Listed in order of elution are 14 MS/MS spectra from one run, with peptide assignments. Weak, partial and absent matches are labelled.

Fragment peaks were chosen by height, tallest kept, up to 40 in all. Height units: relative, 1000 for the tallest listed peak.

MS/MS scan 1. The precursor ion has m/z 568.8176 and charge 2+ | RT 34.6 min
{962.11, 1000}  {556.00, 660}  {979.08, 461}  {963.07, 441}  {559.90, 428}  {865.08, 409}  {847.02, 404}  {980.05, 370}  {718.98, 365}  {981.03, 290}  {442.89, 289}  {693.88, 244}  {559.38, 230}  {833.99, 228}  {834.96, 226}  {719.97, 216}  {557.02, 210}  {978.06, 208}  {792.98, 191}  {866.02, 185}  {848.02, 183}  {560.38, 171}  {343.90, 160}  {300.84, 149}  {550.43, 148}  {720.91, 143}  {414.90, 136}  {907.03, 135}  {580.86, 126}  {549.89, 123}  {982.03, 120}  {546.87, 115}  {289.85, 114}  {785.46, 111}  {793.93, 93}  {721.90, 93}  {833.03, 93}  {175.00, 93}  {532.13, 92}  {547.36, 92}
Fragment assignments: 289.85: y2 +N[Deamidated]R, 580.86: y4 +YQ, 693.88: y5 +I, 792.98: y6 +V, 343.90: b1 +[TMT6plex]-N, 442.89: b2 +V, 556.00: b3 +I, 718.98: b4 +Y, 847.02: b5 +Q, 962.11: b6 +N[Deamidated], 414.90: a2, 559.90: p-H2O 2+, 557.02: b3 isotope, 719.97: b4 isotope, 793.93: y6 isotope, 848.02: b5 isotope, 963.07: b6 isotope
Leading candidate: [TMT6plex]-NVIYQN[Deamidated]R (confidence 0.45) / [TMT6plex]-NVLYQN[Deamidated]R (confidence 0.45) / [TMT6plex]-NVIYQ[Deamidated]NR (confidence 0.10)

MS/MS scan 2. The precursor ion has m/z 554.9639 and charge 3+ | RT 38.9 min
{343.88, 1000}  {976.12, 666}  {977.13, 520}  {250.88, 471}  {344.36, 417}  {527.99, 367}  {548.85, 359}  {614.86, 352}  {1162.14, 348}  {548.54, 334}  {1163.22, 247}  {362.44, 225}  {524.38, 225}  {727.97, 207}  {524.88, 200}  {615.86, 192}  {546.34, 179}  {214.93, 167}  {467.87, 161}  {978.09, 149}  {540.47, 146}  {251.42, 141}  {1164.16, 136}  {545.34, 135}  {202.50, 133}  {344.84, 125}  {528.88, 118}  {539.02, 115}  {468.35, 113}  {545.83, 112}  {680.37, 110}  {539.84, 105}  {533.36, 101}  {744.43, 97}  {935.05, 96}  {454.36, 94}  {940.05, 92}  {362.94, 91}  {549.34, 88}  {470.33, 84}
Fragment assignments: 527.99: y4, 614.86: y5 +S, 727.97: y6 +I, 976.12: y8 +TF, 546.34: y9 2+ +N[Deamidated], 1162.14: y10 +A, 250.88: b2 2+ +[TMT6plex]-RN[Deamidated], 343.88: b4 2+ +AN[Deamidated], 935.05: b6 +TF, 467.87: b6 2+, 524.38: b7 2+ +I, 680.37: b10 2+ +SPQ, 744.43: b11 2+ +Q, 548.85: p-H2O 3+, 528.88: y4 isotope, 977.13: y8 isotope, 1163.22: y10 isotope
Leading candidate: [TMT6plex]-RN[Deamidated]AN[Deamidated]TFISPQQR (confidence 0.85)
Chemical formula: C68[13C]4H116N21[15N]O23; Error: +0.6 ppm; Protein: Matrix Gla protein (MGP, P08493); Residues whose order the peaks leave open: R1-N2, T5-F6, P9-Q10

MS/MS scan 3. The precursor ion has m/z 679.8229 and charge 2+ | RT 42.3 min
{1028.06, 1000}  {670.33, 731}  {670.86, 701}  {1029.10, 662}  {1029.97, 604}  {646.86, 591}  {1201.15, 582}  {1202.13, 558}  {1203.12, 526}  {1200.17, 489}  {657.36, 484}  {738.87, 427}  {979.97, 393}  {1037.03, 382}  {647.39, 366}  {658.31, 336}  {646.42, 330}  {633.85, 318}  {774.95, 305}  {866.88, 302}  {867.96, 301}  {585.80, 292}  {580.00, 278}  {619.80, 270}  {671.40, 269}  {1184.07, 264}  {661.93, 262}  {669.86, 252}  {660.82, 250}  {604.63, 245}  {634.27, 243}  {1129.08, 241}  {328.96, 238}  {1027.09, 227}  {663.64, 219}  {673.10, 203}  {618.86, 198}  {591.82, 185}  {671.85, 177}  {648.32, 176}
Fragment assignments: 738.87: y6, 867.96: y7 +E, 1028.06: y8 +C[Carbamidomethyl], 619.80: b3 +[TMT6plex]-TC[Carbamidomethyl]E, 866.88: b5 +C[Carbamidomethyl]S, 979.97: b6 +I, 1037.03: b7 +G, 1184.07: b8 +F, 591.82: a3, 670.33: p-H2O 2+, 1029.10: y8 isotope
Leading candidate: [TMT6plex]-TC[Carbamidomethyl]EC[Carbamidomethyl]SIGFR (confidence 0.99)
Chemical formula: C53[13C]4H92N15[15N]O18S2; Error: -0.7 ppm; Protein: Nidogen-1 (NID1, P14543); Residues whose order the peaks leave open: C4-S5

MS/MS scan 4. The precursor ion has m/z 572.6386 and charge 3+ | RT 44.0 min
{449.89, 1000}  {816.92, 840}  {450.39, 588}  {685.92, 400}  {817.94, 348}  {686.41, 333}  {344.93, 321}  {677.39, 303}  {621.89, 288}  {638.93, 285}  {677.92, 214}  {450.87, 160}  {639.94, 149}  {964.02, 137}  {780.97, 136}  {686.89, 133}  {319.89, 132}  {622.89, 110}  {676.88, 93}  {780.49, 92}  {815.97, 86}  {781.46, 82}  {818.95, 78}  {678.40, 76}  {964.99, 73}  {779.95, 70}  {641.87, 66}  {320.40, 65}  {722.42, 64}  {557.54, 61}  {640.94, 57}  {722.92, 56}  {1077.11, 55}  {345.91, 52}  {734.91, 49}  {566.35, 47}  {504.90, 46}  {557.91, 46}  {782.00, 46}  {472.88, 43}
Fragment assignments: 638.93: y5, 319.89: y5 2+, 449.89: y7 2+ +FL, 685.92: y12 2+, 344.93: b1 +[TMT6plex]-N[Deamidated], 472.88: b2 +Q, 816.92: b6, 964.02: b7 +F, 1077.11: b8 +L, 722.42: b11 2+ +PNR, 621.89: y11 2+ or y5-NH3, 566.35: p-H2O 3+, 639.94: y5 isotope, 817.94: b6 isotope, 964.99: b7 isotope
Leading candidate: [TMT6plex]-N[Deamidated]QGTADFLPNRPR (confidence 0.70) / [TMT6plex]-NQ[Deamidated]GTADFLPNRPR (confidence 0.15)
The site of the modification is ambiguous.
Protein: Lysyl oxidase homolog 1 (LOXL1, Q08397)

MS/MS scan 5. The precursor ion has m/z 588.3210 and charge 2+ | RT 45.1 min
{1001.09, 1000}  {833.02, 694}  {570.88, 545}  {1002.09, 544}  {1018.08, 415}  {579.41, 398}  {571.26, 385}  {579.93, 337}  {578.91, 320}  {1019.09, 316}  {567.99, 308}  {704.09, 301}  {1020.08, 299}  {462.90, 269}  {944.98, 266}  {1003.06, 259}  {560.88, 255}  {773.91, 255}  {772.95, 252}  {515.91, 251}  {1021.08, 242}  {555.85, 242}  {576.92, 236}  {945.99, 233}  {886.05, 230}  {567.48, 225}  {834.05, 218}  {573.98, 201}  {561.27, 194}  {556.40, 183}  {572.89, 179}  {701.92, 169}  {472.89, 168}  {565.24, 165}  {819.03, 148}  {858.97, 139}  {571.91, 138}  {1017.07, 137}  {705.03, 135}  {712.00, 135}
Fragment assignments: 858.97: y7, 515.91: b3 +[TMT6plex]-SAQ, 701.92: b4 +W, 772.95: b5 +A, 886.05: b6 +I, 1001.09: b7 +N[Deamidated], 578.91: p-H2O 2+, 579.93: p-NH3 2+, 1002.09: b7 isotope
Leading candidate: [TMT6plex]-SAQWAIN[Deamidated]R (confidence 0.95)
Chemical formula: C49[13C]4H83N14[15N]O15; Error: -2.0 ppm; Protein: Serine protease 56 (PRSS56, P0CW18); Residues whose order the peaks leave open: A2-Q3

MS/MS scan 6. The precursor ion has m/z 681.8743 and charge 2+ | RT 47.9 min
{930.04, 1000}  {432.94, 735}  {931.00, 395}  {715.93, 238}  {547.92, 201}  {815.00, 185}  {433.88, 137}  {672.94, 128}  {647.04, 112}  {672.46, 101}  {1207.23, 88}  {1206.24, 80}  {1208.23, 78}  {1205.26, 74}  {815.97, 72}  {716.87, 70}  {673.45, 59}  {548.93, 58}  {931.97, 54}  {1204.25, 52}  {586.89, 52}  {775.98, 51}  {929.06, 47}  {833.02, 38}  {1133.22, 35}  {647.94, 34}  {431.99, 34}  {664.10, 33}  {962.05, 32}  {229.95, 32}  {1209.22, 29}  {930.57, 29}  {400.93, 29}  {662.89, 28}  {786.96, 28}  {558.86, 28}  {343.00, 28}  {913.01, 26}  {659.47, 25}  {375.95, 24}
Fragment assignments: 375.95: y1 +K[TMT6plex], 432.94: y2 +G, 547.92: y3 +N[Deamidated], 647.04: y4 +V, 775.98: y5 +E, 962.05: y6 +W, 400.93: b2 +[TMT6plex]-GN, 586.89: b3 +W, 715.93: b4 +E, 815.00: b5 +V, 930.04: b6 +N[Deamidated], 913.01: b6-NH3, 558.86: a3, 786.96: a5, 672.46: p-H2O 2+, 433.88: y2 isotope, 548.93: y3 isotope, 647.94: y4 isotope, 716.87: b4 isotope, 815.97: b5 isotope
Leading candidate: [TMT6plex]-GNWEVN[Deamidated]GK[TMT6plex] (confidence 0.98)
Chemical formula: C55[13C]8H97N13[15N]2O18; Error: -0.3 ppm; Residues whose order the peaks leave open: G1-N2

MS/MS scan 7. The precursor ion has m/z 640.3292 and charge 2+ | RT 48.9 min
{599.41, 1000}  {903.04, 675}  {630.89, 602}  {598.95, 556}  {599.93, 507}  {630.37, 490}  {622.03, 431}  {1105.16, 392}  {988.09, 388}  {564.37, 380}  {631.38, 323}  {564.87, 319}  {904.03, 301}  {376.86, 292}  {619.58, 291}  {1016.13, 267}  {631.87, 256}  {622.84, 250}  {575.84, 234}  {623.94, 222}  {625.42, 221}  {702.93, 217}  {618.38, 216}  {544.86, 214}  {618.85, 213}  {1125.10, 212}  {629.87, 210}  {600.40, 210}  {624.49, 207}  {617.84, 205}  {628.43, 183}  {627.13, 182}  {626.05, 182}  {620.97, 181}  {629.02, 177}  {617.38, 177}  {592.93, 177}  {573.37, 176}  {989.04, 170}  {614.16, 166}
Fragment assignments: nothing assigned
Leading candidate: no confident match

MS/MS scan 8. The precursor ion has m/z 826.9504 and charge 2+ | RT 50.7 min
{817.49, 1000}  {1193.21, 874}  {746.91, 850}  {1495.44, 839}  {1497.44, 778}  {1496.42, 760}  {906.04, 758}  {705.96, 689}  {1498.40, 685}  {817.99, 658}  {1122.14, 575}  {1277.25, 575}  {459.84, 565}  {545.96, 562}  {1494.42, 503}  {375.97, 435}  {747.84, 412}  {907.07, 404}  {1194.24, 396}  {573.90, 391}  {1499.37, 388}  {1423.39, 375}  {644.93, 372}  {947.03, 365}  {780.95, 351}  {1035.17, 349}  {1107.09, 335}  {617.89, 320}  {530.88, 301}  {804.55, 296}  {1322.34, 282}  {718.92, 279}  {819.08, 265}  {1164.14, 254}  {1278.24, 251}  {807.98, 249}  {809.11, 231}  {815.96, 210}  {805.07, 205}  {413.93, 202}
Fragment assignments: 375.97: y1 +K[TMT6plex], 545.96: y3 +GL, 705.96: y4 +C[Carbamidomethyl], 906.04: y6 +SL, 1035.17: y7 +E, 1122.14: y8 +S, 1193.21: y9 +A, 1322.34: y10 +E, 459.84: b2 +[TMT6plex]-TE, 530.88: b3 +A, 617.89: b4 +S, 746.91: b5 +E, 947.03: b7 +SL, 1107.09: b8 +C[Carbamidomethyl], 1164.14: b9 +G, 1277.25: b10 +L, 815.96: b6-H2O, 718.92: a5, 817.49: p-H2O 2+, 747.84: b5 isotope, 907.07: y6 isotope, 1194.24: y9 isotope, 1278.24: b10 isotope
Leading candidate: [TMT6plex]-TEASESLC[Carbamidomethyl]GLK[TMT6plex] (confidence 0.99)
Chemical formula: C64[13C]8H123N15[15N]2O24S; Error: +0.4 ppm; Protein: Metalloproteinase inhibitor 3 (TIMP3, P35625); Residues whose order the peaks leave open: S6-L7

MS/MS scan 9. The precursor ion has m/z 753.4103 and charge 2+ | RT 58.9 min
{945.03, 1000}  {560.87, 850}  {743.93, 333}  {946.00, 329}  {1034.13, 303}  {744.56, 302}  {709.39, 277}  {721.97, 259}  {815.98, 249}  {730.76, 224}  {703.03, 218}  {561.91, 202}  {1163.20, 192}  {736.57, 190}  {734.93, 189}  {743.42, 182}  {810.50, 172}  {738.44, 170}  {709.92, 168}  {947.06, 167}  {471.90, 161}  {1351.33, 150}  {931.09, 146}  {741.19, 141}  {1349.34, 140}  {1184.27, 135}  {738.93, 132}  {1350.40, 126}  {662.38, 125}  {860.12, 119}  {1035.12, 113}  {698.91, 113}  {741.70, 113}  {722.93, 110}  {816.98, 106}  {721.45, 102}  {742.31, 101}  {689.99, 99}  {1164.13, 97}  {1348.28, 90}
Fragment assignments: 560.87: y5, 689.99: y6 +Q[Deamidated], 860.12: y8 +GI, 1034.13: y10 +SS, 1163.20: y11 +Q[Deamidated], 471.90: b2 +[TMT6plex]-LQ[Deamidated], 703.03: b5 +SSG, 815.98: b6 +I, 945.03: b7 +Q[Deamidated], 1184.27: b10 +PAA, 743.93: p-H2O 2+, 561.91: y5 isotope, 816.98: b6 isotope, 946.00: b7 isotope, 1035.12: y10 isotope, 1164.13: y11 isotope
Leading candidate: [TMT6plex]-LQ[Deamidated]SSGIQ[Deamidated]PAAFR (confidence 0.98)
Chemical formula: C64[13C]4H109N16[15N]O21; Error: -1.9 ppm; Protein: Opticin (OPTC, Q9UBM4); Residues whose order the peaks leave open: P8-A10, F11-R12

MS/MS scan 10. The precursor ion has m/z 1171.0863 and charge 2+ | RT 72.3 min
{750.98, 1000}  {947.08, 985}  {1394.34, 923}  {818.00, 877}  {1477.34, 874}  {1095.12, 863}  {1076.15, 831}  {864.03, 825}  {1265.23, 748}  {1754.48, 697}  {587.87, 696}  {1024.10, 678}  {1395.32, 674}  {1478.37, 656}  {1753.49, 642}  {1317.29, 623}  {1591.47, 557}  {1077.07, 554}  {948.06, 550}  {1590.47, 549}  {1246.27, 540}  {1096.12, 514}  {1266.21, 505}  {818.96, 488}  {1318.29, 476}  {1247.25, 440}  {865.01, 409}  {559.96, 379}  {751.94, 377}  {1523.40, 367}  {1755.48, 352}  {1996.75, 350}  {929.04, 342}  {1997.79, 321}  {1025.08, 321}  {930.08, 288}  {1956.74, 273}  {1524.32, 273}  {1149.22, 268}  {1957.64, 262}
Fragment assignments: 818.00: y7, 947.08: y8 +Q[Deamidated], 1076.15: y9 +E, 1246.27: y11 +AV, 1317.29: y12 +A, 1477.34: y13 +C[Carbamidomethyl], 1590.47: y14 +L, 1753.49: y15 +Y, 1996.75: y18 +SGV, 587.87: b4, 750.98: b5 +Y, 864.03: b6 +L, 1024.10: b7 +C[Carbamidomethyl], 1095.12: b8 +A, 1265.23: b10 +AV, 1394.34: b11 +E, 1523.40: b12 +Q[Deamidated], 1956.74: b16, 1149.22: b9-NH3, 559.96: a4, 751.94: b5 isotope, 818.96: y7 isotope, 865.01: b6 isotope, 948.06: y8 isotope, 1025.08: b7 isotope, 1077.07: y9 isotope, 1096.12: b8 isotope, 1247.25: y11 isotope, 1266.21: b10 isotope, 1318.29: y12 isotope, 1395.32: b11 isotope, 1478.37: y13 isotope, 1524.32: b12 isotope, 1591.47: y14 isotope, 1754.48: y15 isotope, 1957.64: b16 isotope, 1997.79: y18 isotope
Leading candidate: [TMT6plex]-DSGVYLC[Carbamidomethyl]AAVEQ[Deamidated]GFTQPLR (confidence 0.65) / [TMT6plex]-DSGVYLC[Carbamidomethyl]AAVEQGFTQ[Deamidated]PLR (confidence 0.30)
The site of the modification is ambiguous.
Protein: Semaphorin-3B (SEMA3B, Q13214)

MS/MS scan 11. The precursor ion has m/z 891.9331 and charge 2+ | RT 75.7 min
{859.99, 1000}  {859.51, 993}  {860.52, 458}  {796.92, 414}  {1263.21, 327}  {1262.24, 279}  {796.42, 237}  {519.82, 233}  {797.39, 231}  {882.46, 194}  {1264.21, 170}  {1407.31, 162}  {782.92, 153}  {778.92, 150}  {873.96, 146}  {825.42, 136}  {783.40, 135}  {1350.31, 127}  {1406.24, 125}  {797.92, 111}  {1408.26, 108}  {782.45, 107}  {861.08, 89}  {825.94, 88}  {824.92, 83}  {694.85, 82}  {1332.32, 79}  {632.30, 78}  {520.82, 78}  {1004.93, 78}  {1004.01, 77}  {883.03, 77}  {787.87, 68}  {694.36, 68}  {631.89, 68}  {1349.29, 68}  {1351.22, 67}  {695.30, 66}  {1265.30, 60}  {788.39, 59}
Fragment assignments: nothing assigned
Leading candidate: none found

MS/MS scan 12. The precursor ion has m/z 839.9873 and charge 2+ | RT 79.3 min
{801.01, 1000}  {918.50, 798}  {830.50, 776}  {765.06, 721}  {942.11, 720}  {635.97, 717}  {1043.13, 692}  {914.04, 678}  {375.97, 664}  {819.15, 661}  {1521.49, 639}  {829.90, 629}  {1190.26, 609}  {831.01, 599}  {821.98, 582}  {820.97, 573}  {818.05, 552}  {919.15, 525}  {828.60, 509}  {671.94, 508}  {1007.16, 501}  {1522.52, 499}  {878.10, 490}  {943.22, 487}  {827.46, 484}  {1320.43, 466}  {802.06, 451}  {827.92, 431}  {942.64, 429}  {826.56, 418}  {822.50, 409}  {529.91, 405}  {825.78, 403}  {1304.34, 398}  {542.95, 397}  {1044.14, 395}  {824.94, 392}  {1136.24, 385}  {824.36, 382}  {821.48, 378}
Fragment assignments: 375.97: y1 +K[TMT6plex], 635.97: y3 +FI, 765.06: y4 +E, 878.10: y5 +L, 1007.16: y6 +Q[Deamidated], 1136.24: y7 +E, 1320.43: y9 +LA, 542.95: b3 +[TMT6plex]-ELA, 671.94: b4 +E, 801.01: b5 +Q[Deamidated], 914.04: b6 +L, 1043.13: b7 +E, 1190.26: b8 +F, 830.50: p-H2O 2+, 802.06: b5 isotope, 1044.14: b7 isotope
Leading candidate: [TMT6plex]-ELAEQ[Deamidated]LEFIK[TMT6plex] (confidence 0.98)
Chemical formula: C72[13C]8H129N13[15N]2O23; Error: +0.3 ppm; Protein: Laminin subunit beta-1 (LAMB1, P07942); Residues whose order the peaks leave open: L2-A3

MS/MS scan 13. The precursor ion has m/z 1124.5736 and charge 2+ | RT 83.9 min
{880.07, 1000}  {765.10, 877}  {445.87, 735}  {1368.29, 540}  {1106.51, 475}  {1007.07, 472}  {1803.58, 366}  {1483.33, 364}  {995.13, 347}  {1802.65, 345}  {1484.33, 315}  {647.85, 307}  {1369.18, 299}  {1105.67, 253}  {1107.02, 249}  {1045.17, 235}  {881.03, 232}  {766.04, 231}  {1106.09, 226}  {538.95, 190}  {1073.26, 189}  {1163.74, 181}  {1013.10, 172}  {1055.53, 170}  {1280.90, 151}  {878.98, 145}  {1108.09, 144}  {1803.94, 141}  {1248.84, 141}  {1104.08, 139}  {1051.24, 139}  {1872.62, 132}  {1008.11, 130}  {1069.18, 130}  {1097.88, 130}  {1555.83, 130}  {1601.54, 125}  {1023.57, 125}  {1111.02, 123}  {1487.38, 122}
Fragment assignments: 538.95: y2 +YK[TMT6plex], 765.10: y4 +LI, 880.07: y5 +N[Deamidated], 995.13: y6 +D, 1487.38: y10, 1802.65: y13 +SDI, 445.87: b2 +[TMT6plex]-TD, 647.85: b4 +SD, 1007.07: b7 +IFV, 1368.29: b10 +N[Deamidated]MD, 1483.33: b11 +N[Deamidated], 1872.62: b14 +LIY, 1104.08: b8-H2O, 766.04: y4 isotope, 881.03: y5 isotope, 1008.11: b7 isotope, 1369.18: b10 isotope, 1484.33: b11 isotope, 1803.58: y13 isotope
Leading candidate: [TMT6plex]-TDSDIFVN[Deamidated]MDN[Deamidated]LIYK[TMT6plex] (confidence 0.70)

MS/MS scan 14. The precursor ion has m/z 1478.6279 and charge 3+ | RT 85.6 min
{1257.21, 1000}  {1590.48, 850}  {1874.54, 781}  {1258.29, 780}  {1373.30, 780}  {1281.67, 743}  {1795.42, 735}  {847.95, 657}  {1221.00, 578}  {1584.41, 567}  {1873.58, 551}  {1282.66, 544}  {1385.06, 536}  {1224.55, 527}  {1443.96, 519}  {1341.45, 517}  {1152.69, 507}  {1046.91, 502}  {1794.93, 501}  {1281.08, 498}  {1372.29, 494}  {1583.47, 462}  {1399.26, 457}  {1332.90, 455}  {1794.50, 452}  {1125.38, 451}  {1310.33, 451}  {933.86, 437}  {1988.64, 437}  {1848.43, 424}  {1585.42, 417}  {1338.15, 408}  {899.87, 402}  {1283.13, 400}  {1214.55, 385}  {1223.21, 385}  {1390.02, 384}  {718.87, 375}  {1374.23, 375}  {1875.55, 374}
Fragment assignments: 899.87: y7, 1046.91: y8 +F, 1221.00: y10 +SS, 1224.55: y20 2+, 1281.08: y21 2+ +L, 718.87: b4, 847.95: b5 +Q[Deamidated], 1372.29: b10, 1873.58: b14, 1443.96: b23 2+, 1874.54: b14 isotope
Leading candidate: [TMT6plex]-DC[Carbamidomethyl]VDQ[Deamidated]PELANC[Carbamidomethyl]DLILQAQLC[Carbamidomethyl]GNEYYSSFC[Carbamidomethyl]C[Carbamidomethyl]ASC[Carbamidomethyl]SR (confidence 0.25) / [TMT6plex]-DC[Carbamidomethyl]VDQPELAN[Deamidated]C[Carbamidomethyl]DLILQAQLC[Carbamidomethyl]GNEYYSSFC[Carbamidomethyl]C[Carbamidomethyl]ASC[Carbamidomethyl]SR (confidence 0.20) / [TMT6plex]-DC[Carbamidomethyl]VDQPELANC[Carbamidomethyl]DLILQAQLC[Carbamidomethyl]GN[Deamidated]EYYSSFC[Carbamidomethyl]C[Carbamidomethyl]ASC[Carbamidomethyl]SR (confidence 0.15) / [TMT6plex]-DC[Carbamidomethyl]VDQPELANC[Carbamidomethyl]DLILQAQ[Deamidated]LC[Carbamidomethyl]GNEYYSSFC[Carbamidomethyl]C[Carbamidomethyl]ASC[Carbamidomethyl]SR (confidence 0.10)
The site of the modification is ambiguous.

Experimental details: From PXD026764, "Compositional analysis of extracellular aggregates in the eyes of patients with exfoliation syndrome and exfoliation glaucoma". This sample is of Homo sapiens origin. Capsules decellularized, lysed in SDS, S-trap trypsin digestion, TMT 11-plex labeling, pH 9 reversed-phase step elution by ACN percentage, then low-pH C18 nanoLC on Orbitrap Fusion with MS3 reporter detection. The sample: material: lens capsule; fraction: 21% acetonitrile elution step. Enzymatic digestion was performed using trypsin. Acquisition details: instrument Orbitrap Fusion, fragmentation CID. Expect fragment mass errors of up to 0.5 m/z.